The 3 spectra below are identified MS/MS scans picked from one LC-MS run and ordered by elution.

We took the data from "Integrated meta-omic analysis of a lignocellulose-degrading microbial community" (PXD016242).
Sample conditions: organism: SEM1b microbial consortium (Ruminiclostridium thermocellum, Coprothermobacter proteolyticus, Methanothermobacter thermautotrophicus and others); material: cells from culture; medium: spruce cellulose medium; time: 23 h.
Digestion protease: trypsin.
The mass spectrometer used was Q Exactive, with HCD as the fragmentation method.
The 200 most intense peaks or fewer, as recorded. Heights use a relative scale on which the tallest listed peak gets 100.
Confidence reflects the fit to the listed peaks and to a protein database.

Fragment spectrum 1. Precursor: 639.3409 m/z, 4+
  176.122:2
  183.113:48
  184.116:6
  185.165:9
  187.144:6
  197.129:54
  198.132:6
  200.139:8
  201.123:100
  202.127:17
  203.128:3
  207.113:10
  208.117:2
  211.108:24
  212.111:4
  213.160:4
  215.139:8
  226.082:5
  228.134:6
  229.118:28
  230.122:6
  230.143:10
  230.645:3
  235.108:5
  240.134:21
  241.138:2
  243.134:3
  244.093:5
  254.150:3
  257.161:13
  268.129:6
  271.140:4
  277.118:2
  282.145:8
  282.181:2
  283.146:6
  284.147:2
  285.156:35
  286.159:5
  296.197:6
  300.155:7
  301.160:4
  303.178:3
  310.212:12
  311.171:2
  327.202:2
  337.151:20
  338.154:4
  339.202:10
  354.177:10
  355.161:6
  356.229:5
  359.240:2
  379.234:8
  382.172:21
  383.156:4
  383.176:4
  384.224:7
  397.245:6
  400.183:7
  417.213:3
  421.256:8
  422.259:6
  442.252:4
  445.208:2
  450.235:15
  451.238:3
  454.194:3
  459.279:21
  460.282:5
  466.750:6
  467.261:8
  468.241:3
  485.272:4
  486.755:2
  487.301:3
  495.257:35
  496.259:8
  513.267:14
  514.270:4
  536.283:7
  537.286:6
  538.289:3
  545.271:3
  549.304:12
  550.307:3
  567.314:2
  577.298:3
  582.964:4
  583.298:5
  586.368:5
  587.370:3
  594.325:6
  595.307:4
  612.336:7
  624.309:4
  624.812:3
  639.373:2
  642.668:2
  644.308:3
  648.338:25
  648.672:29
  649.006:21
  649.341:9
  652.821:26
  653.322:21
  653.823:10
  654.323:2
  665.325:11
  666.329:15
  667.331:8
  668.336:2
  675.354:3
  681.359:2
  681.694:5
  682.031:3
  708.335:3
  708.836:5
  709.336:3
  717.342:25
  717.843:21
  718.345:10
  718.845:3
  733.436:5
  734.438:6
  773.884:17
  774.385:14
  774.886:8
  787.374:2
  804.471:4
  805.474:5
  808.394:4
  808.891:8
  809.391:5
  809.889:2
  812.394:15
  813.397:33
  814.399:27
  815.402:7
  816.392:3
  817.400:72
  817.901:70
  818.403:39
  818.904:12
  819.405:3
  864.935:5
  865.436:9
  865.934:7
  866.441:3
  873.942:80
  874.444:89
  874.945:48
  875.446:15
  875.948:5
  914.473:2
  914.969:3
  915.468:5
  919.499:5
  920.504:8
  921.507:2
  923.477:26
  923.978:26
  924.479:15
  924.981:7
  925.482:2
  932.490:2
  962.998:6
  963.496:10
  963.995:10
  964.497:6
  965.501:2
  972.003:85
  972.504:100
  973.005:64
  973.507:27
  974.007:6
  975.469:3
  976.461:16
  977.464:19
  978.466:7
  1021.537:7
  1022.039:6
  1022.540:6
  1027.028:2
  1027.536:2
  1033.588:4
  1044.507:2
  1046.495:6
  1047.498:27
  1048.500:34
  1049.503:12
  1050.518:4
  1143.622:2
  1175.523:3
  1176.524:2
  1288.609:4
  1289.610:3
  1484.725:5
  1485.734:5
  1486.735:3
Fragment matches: 459.279 y3, 230.143 y3++, 675.354 y5, 932.490 y7, 466.750 y7++, 624.309 y9++, 652.821 y10++, 717.342 y11++, 773.884 y12++, 817.400 y13++, 545.271 y13+++, 873.942 y14++, 582.964 y14+++, 923.477 y15++, 972.003 y16++, 648.338 y16+++, 1021.537 y17++, 681.359 y17+++, 229.118 b2, 400.183 b4, 513.267 b5, 612.336 b6, 442.252 y3-NH3, 787.374 y6-NH3, 914.473 y7-H2O, 915.468 y7-NH3, 1044.507 y8-NH3, 644.308 y10-NH3++, 708.335 y11-H2O++, 808.394 y13-H2O++, 808.891 y13-NH3++, 864.935 y14-H2O++, 865.436 y14-NH3++, 914.969 y15-NH3++, 962.998 y16-H2O++, 963.496 y16-NH3++, 211.108 b2-H2O, 268.129 b3-H2O, 382.172 b4-H2O, 383.156 b4-NH3, 495.257 b5-H2O, 594.325 b6-H2O, 595.307 b6-NH3, 201.123 a2, 485.272 a5, 185.165 internal IV-CO, 197.129 internal VP, 200.139 internal NI-CO, 213.160 internal IV, 215.139 internal IE-CO, 228.134 internal NI, 243.134 internal IE, 244.093 internal DQ, 271.140 internal VGN, 282.145 internal IEG-H2O, 285.156 internal GNI, 296.197 internal VPV, 300.155 internal IEG, 310.212 internal IVP, 327.202 internal NIV, 384.224 internal VGNI, 397.245 internal PVIS, 639.373 internal PVISIE, 198.132 internal VP isotope, 202.127 a2 isotope, 203.128 a2 2nd isotope, 212.111 b2-H2O isotope, 230.122 b2 isotope, 230.645 y3++ isotope, 286.159 internal GNI isotope, 383.176 b4-H2O isotope, 460.282 y3 isotope, 496.259 b5-H2O isotope, 514.270 b5 isotope, 583.298 y14+++ isotope, 624.812 y9++ isotope, 648.672 y16+++ isotope, 649.006 y16+++ 2nd isotope, 649.341 y16+++ 3rd isotope, 653.322 y10++ isotope, 653.823 y10++ 2nd isotope, 654.323 y10++ 3rd isotope, 681.694 y17+++ isotope, 682.031 y17+++ 2nd isotope, 708.836 y11-H2O++ isotope, 709.336 y11-H2O++ 2nd isotope, 717.843 y11++ isotope, 718.345 y11++ 2nd isotope, 718.845 y11++ 3rd isotope, 774.385 y12++ isotope, 774.886 y12++ 2nd isotope, 809.391 y13-NH3++ isotope, 809.889 y13-NH3++ 2nd isotope, 817.901 y13++ isotope, 818.403 y13++ 2nd isotope, 818.904 y13++ 3rd isotope, 865.934 y14-NH3++ isotope, 866.441 y14-NH3++ 2nd isotope, 874.444 y14++ isotope, 874.945 y14++ 2nd isotope, 875.446 y14++ 3rd isotope, 923.978 y15++ isotope, 924.479 y15++ 2nd isotope, 924.981 y15++ 3rd isotope, 963.995 y16-NH3++ isotope, 964.497 y16-NH3++ 2nd isotope, 972.504 y16++ isotope, 973.005 y16++ 2nd isotope, 973.507 y16++ 3rd isotope, 1022.039 y17++ isotope, 1022.540 y17++ 2nd isotope
Potential peptides: {"EVGNIVPVISIEGWEKETDQRR": "confident, 99%"}
Calculated monoisotopic mass: 2553.3187 Da | Share of listed intensity explained: 73% | Cleavages seen: 14 of 21 | Source protein: Fe-S oxidoreductase (COPRO5265_1239, B5Y9U8) | Position in protein: 200-221

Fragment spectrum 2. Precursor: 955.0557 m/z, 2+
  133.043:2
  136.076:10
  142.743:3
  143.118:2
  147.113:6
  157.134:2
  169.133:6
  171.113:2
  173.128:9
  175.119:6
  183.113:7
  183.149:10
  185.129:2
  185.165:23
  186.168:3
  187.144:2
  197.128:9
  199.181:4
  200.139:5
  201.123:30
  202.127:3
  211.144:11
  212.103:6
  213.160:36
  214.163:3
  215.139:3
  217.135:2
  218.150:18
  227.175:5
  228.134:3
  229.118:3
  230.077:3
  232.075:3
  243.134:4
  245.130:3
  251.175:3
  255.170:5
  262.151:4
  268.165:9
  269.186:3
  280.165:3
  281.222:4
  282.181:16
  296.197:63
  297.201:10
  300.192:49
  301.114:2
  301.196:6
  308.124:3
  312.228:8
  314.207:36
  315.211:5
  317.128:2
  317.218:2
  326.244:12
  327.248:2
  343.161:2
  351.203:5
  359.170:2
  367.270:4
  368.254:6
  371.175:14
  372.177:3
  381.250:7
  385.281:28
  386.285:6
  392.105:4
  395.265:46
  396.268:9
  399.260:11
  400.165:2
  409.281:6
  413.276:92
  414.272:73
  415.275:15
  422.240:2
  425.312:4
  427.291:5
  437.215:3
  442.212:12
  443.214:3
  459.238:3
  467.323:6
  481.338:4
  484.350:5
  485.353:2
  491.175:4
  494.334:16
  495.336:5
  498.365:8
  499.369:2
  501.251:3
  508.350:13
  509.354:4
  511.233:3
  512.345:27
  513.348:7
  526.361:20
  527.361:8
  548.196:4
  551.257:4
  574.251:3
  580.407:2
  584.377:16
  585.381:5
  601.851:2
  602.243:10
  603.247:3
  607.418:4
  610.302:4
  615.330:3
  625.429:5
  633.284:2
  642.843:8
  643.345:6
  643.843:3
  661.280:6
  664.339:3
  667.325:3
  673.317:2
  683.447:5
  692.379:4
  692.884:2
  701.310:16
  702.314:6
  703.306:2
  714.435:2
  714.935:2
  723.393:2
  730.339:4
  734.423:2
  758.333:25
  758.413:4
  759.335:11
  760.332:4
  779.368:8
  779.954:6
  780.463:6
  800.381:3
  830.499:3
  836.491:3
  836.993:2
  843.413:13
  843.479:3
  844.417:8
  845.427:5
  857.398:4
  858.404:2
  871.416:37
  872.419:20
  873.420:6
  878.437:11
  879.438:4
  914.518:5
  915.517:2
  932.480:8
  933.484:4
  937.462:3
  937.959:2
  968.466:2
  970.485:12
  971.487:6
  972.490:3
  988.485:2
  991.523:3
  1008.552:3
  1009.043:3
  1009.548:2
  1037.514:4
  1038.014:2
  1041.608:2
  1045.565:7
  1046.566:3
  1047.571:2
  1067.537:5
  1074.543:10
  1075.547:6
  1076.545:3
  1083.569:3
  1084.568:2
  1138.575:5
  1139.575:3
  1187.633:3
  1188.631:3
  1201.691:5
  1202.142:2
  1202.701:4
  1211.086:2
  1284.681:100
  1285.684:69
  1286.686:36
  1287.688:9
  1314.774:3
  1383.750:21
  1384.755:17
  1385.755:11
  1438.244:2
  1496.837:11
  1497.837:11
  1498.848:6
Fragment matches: 147.113 y1, 218.150 y2, 317.218 y3, 414.272 y4, 584.377 y6, 683.447 y7, 843.479 y8, 914.518 y9, 1074.543 y10, 1187.633 y11, 1284.681 y12, 642.843 y12++, 1383.750 y13, 692.379 y13++, 1496.837 y14, 201.123 b2, 314.207 b3, 413.276 b4, 526.361 b5, 625.429 b6, 200.139 y2-H2O, 300.192 y3-NH3, 183.113 b2-H2O, 296.197 b3-H2O, 395.265 b4-H2O, 508.350 b5-H2O, 607.418 b6-H2O, 173.128 a2, 385.281 a4, 498.365 a5, 143.118 internal GI-CO, 169.133 internal VP-CO, 171.113 internal GI, 183.149 internal PL-CO, 185.165 internal LV-CO, 197.128 internal VP, 211.144 internal PL, 213.160 internal LV, 232.075 internal C[Carbamidomethyl]A, 268.165 internal GIP, 312.228 internal VIV, 317.128 internal C[Carbamidomethyl]VG, 326.244 internal LVI, 371.175 internal PLC[Carbamidomethyl], 381.250 internal IPVA, 392.105 internal C[Carbamidomethyl]AC[Carbamidomethyl], 409.281 internal VIVP, 425.312 internal LVIV, 442.212 internal PLC[Carbamidomethyl]A, 491.175 internal C[Carbamidomethyl]AC[Carbamidomethyl]V, 602.243 internal PLC[Carbamidomethyl]AC[Carbamidomethyl], 701.310 internal PLC[Carbamidomethyl]AC[Carbamidomethyl]V, 133.043 immonium C(cam), 186.168 internal LV-CO isotope, 202.127 b2 isotope, 214.163 internal LV isotope, 297.201 b3-H2O isotope, 301.196 y3-NH3 isotope, 315.211 b3 isotope, 327.248 internal LVI isotope, 372.177 internal PLC[Carbamidomethyl] isotope, 386.285 a4 isotope, 396.268 b4-H2O isotope, 415.275 y4 isotope, 443.214 internal PLC[Carbamidomethyl]A isotope, 499.369 a5 isotope, 509.354 b5-H2O isotope, 527.361 b5 isotope, 585.381 y6 isotope, 603.247 internal PLC[Carbamidomethyl]AC[Carbamidomethyl] isotope, 643.345 y12++ isotope, 643.843 y12++ 2nd isotope, 692.884 y13++ isotope, 702.314 internal PLC[Carbamidomethyl]AC[Carbamidomethyl]V isotope, 915.517 y9 isotope, 1075.547 y10 isotope, 1076.545 y10 2nd isotope, 1188.631 y11 isotope, 1285.684 y12 isotope, 1286.686 y12 2nd isotope, 1287.688 y12 3rd isotope, 1384.755 y13 isotope, 1385.755 y13 2nd isotope, 1497.837 y14 isotope, 1498.848 y14 2nd isotope
Potential peptides: {"ISLVIVPLC[Carbamidomethyl]AC[Carbamidomethyl]VGIPVAK": "confident, 99%"}
Calculated monoisotopic mass: 1908.0940 Da | Share of listed intensity explained: 67% | Cleavages seen: 15 of 17 | Source protein: Pyrimidine-nucleoside phosphorylase (Cthe_0678, A3DD84) | Position in protein: 91-108

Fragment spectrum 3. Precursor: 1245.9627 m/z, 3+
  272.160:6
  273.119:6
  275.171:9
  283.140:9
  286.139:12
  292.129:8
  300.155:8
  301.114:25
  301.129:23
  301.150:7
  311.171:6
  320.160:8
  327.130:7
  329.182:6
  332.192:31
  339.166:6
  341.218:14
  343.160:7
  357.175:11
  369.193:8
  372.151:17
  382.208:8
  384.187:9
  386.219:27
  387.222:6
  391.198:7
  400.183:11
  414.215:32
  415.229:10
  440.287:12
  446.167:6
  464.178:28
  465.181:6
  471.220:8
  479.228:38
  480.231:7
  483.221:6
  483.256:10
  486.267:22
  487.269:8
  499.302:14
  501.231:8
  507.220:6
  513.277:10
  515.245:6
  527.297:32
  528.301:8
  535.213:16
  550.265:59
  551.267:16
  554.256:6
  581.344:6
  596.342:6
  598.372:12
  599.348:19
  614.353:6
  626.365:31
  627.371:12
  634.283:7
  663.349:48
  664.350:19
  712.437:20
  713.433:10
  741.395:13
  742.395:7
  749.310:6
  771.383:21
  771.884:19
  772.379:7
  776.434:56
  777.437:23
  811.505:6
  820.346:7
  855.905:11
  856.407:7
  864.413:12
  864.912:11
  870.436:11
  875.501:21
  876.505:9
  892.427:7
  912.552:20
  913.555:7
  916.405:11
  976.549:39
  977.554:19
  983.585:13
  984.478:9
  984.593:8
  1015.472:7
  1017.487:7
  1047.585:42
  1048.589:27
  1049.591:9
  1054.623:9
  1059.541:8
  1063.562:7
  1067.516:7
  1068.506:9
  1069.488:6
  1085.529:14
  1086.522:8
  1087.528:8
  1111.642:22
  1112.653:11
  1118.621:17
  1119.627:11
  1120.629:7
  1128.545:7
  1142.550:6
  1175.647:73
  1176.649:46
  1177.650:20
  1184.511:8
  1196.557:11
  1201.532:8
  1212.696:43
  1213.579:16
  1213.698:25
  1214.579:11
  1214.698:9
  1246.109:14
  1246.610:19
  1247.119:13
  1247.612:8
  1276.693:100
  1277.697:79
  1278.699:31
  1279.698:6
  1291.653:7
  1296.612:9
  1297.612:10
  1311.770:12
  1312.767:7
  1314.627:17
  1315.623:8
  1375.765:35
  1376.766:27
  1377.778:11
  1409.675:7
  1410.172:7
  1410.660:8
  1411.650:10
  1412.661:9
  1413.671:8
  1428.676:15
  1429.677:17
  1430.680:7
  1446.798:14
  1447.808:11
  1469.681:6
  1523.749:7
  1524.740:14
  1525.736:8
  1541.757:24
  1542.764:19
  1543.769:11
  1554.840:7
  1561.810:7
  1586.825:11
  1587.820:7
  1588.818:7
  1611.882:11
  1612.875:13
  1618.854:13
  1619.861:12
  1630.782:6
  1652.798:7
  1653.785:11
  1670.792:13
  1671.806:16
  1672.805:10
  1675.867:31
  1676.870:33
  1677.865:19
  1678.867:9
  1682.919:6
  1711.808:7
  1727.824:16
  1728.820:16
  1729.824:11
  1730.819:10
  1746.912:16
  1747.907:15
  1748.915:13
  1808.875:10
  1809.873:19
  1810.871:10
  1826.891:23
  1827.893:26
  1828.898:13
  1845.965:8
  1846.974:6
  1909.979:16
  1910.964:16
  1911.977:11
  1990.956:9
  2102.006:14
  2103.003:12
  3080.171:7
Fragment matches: 275.171 y3, 332.192 y4, 479.228 y5, 550.265 y6, 663.349 y7, 776.434 y8, 875.501 y9, 976.549 y10, 1047.585 y11, 1118.621 y12, 1175.647 y13, 1276.693 y14, 1375.765 y15, 1446.798 y16, 1618.854 y18, 1675.867 y19, 1746.912 y20, 1909.979 y21, 301.129 b3, 414.215 b4, 527.297 b5, 626.365 b6, 741.395 b7, 870.436 b8, 984.478 b9, 1085.529 b10, 1142.550 b11, 1213.579 b12, 1314.627 b13, 1428.676 b14, 1541.757 b15, 1670.792 b16, 1727.824 b17, 1826.891 b18, 415.229 y5-CH4SO, 486.267 y6-CH4SO, 599.348 y7-CH4SO, 712.437 y8-CH4SO, 811.505 y9-CH4SO, 912.552 y10-CH4SO, 983.585 y11-CH4SO, 1054.623 y12-CH4SO, 1111.642 y13-CH4SO, 1212.696 y14-CH4SO, 1311.770 y15-CH4SO, 1554.840 y18-CH4SO, 1845.965 y21-CH4SO, 1067.516 b10-H2O, 1068.506 b10-NH3, 1196.557 b12-NH3, 1296.612 b13-H2O, 1297.612 b13-NH3, 1411.650 b14-NH3, 1523.749 b15-H2O, 1524.740 b15-NH3, 1652.798 b16-H2O, 1653.785 b16-NH3, 1808.875 b18-H2O, 1809.873 b18-NH3, 386.219 a4, 499.302 a5, 598.372 a6, 272.160 internal AVT, 273.119 internal NTG, 286.139 internal EGV, 292.129 internal YAG, 300.155 internal IEG, 301.114 internal AGGD, 301.150 internal TGAA, 311.171 internal TNI-H2O, 320.160 internal GVY, 329.182 internal TNI, 339.166 internal NIE-H2O, 341.218 internal GGII, 343.160 internal GDAV, 357.175 internal NIE, 391.198 internal GVYA, 387.222 a4 isotope, 480.231 y5 isotope, 487.269 y6-CH4SO isotope, 528.301 b5 isotope, 551.267 y6 isotope, 627.371 b6 isotope, 664.350 y7 isotope, 742.395 b7 isotope, 777.437 y8 isotope, 876.505 y9 isotope, 913.555 y10-CH4SO isotope, 977.554 y10 isotope, 984.593 y11-CH4SO isotope, 1048.589 y11 isotope, 1049.591 y11 2nd isotope, 1112.653 y13-CH4SO isotope, 1119.627 y12 isotope, 1120.629 y12 2nd isotope, 1176.649 y13 isotope, 1177.650 y13 2nd isotope, 1213.698 y14-CH4SO isotope, 1214.579 b12 isotope, 1214.698 y14-CH4SO 2nd isotope, 1277.697 y14 isotope, 1278.699 y14 2nd isotope, 1279.698 y14 3rd isotope, 1312.767 y15-CH4SO isotope, 1315.623 b13 isotope, 1376.766 y15 isotope, 1377.778 y15 2nd isotope, 1412.661 b14-NH3 isotope, 1413.671 b14-NH3 2nd isotope, 1429.677 b14 isotope, 1430.680 b14 2nd isotope, 1447.808 y16 isotope, 1525.736 b15-NH3 isotope, 1542.764 b15 isotope, 1543.769 b15 2nd isotope, 1619.861 y18 isotope, 1671.806 b16 isotope, 1672.805 b16 2nd isotope, 1676.870 y19 isotope, 1677.865 y19 2nd isotope, 1678.867 y19 3rd isotope, 1728.820 b17 isotope, 1729.824 b17 2nd isotope, 1730.819 b17 3rd isotope, 1747.907 y20 isotope, 1748.915 y20 2nd isotope, 1810.871 b18-NH3 isotope, 1827.893 b18 isotope, 1828.898 b18 2nd isotope, 1846.974 y21-CH4SO isotope
Potential peptides: {"WGGIIVDENTGATNIEGVYAGGDAVTGAATVILAM[Oxidation]GAGK": "confident, 99%"}
Calculated monoisotopic mass: 3734.8462 Da | Share of listed intensity explained: 78% | Cleavages seen: 33 of 38 | Source protein: Glutamate synthase (NADPH), homotetrameric (Cthe_0372, A3DCD1) | Position in protein: 412-450